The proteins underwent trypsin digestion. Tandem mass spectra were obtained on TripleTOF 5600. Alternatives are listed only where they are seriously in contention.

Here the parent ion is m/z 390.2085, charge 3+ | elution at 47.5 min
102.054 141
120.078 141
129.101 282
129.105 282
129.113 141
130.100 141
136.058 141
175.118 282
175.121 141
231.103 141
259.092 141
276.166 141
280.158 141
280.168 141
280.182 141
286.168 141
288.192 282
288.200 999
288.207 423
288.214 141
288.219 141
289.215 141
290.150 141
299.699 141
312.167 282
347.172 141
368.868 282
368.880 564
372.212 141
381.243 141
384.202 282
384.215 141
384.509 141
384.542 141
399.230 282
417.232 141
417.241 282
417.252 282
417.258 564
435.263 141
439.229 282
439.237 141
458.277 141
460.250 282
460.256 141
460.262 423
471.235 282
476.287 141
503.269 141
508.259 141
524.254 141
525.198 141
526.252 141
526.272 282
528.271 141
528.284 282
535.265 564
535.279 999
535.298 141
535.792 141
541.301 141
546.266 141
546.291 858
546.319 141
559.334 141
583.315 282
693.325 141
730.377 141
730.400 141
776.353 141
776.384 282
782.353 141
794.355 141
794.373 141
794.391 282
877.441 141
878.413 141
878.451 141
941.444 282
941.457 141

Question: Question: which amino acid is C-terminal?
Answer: Arginine, R.

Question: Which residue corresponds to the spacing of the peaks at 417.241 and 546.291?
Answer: The gap equals 129.050 and corresponds to glutamate (E), which has a residue mass of 129.043.

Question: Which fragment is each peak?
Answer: 175.118 y1, 288.200 y2, 417.241 y3, 546.291 y4, 693.325 y5, 347.172 y5^2, 794.373 y6, 941.444 y7, 535.265 y8^2, 476.287 b4, 312.167 b5^2, 399.230 y3-H2O, 528.284 y4-H2O, 730.377 y6-CH4SO, 776.353 y6-H2O, 877.441 y7-CH4SO, 526.272 y8-H2O^2, 458.277 b4-H2O, 384.202 precursor-H2O^3, 524.254 int KFTM[Oxidation], 525.198 int FTM[Oxidation]E, 102.054 E immonium, 120.078 F immonium, 129.113 R immonium, 878.451 y7-CH4SO+i

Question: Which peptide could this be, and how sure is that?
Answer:
1. VKFTM[Oxidation]EEIR, confident

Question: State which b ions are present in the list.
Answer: b4 and b5.